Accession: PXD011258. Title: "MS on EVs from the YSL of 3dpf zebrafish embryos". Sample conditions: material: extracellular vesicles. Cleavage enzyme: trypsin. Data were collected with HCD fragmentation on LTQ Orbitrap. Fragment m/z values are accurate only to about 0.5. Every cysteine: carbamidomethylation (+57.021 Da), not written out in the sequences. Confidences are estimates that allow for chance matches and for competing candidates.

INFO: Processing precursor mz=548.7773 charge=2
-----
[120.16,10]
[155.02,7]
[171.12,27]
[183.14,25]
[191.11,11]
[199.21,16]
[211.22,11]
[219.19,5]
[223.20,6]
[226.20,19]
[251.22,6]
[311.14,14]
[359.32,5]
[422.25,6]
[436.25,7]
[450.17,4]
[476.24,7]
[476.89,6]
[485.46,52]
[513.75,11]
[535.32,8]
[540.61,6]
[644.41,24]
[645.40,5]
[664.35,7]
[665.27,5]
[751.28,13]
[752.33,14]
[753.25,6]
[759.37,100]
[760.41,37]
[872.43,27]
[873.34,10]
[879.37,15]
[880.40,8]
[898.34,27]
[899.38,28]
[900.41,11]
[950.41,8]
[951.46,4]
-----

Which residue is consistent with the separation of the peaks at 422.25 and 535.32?
Between the peaks lies a gap of 113.07, matching leucine or isoleucine (L/I), for which the residue mass is 113.08.

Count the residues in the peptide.
9 residues.

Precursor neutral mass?
Multiplying (m/z − 1.00728) by 2 gives a neutral mass of 1095.540 Da.

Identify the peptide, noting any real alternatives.
VVFSELSCR
Estimated confidence: confident
Competing matches: none

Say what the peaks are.
mz,ion
120.16,imm(F)
171.12,a2
199.21,b2
422.25,y3
535.32,y4
664.35,y5
751.28,y6
898.34,y7

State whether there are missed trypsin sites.
The peptide contains none.